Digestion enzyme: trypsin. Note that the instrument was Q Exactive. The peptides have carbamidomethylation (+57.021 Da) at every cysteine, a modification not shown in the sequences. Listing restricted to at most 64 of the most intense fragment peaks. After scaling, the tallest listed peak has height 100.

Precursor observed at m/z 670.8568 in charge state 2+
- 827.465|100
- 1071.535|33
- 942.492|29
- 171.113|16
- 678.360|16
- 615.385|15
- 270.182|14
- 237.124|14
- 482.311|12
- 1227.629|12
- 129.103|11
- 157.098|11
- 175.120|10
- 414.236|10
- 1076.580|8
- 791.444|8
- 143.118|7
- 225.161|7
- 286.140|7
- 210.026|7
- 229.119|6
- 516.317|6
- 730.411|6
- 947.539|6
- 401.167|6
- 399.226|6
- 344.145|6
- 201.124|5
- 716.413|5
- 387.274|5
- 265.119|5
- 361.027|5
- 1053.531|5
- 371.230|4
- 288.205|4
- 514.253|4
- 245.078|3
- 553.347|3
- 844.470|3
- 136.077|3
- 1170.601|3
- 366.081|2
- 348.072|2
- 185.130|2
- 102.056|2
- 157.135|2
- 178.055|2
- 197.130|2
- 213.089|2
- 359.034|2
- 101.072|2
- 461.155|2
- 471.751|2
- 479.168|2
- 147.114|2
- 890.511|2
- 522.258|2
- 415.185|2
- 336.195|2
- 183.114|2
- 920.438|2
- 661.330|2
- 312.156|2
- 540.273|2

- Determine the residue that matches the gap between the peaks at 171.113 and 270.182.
  A difference of 99.069 is observed; it matches valine (V), residue mass 99.068.

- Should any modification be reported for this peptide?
  The answer is no.

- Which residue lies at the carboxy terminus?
  R = arginine.

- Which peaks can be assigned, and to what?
  827.465 = y7 | 1071.535 = y9 | 942.492 = y8 | 171.113 = b2 | 615.385 = y5 | 270.182 = b3 | 1227.629 = y11 | 129.103 = GV-CO internal | 157.098 = GV internal | 175.120 = y1 | 414.236 = y7^2+ | 143.118 = a2 | 286.140 = GVE internal | 229.119 = VE internal | 516.317 = y4 | 730.411 = y6 | 401.167 = GVED internal | 399.226 = b4 | 344.145 = VED internal | 201.124 = VE-CO internal | 387.274 = y3 | 371.230 = a4 | 288.205 = y2 | 514.253 = b5 | 245.078 = ED internal | 1170.601 = y10 | 102.056 = imm. E | 213.089 = DP internal | 471.751 = y8^2+ | 312.156 = PDV internal

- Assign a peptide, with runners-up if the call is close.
  LGVEDPDVEVLR (prob. 99%)

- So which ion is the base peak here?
  At m/z 827.465: y7, corresponding to the last 7 residues (PDVEVLR), charge 1+.

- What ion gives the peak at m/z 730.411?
  Peak at m/z 730.411, assigned y6: the last 6 residues (DVEVLR), charge 1+.

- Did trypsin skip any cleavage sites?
  Missed cleavages: none.

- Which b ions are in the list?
  b2, b3, b4 and b5.